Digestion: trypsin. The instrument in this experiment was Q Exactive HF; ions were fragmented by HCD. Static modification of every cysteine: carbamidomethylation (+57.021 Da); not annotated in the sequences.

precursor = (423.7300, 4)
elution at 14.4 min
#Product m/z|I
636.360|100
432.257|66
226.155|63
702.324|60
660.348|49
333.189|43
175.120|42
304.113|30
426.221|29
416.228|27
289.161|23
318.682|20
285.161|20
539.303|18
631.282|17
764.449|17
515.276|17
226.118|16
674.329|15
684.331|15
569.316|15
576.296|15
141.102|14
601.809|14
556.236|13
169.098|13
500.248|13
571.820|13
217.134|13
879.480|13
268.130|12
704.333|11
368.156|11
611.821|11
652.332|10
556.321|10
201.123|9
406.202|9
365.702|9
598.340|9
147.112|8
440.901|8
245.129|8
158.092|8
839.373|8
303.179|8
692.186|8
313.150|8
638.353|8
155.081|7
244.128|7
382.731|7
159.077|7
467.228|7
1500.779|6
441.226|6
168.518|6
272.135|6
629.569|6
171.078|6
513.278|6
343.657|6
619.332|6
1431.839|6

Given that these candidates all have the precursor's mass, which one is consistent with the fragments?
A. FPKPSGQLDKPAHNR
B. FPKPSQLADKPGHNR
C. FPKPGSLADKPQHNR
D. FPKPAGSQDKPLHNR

Option D. Matched b and y ions: 6 for A, 6 for B, 6 for C and 14 for D.

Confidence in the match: 0.99
Annotation: 175.120 is y(1)+; 289.161 is y(2)+; 426.221 is y(3)+; 539.303 is y(4)+; 636.360 is y(5)+; 318.682 is y(5)++; 764.449 is y(6)+; 382.731 is y(6)++; 879.480 is y(7)+; 576.296 is y(10)++; 611.821 is y(11)++; 660.348 is y(12)++; 245.129 is b(2)+; 598.340 is b(6)+; 158.092 is y(1)-NH3+; 272.135 is y(2)-NH3+; 619.332 is y(5)-NH3+; 1500.779 is b(14)-NH3+; 217.134 is a(2)+; 226.118 is PAG internal; 313.150 is PAGS internal; 556.236 is PAGSQD internal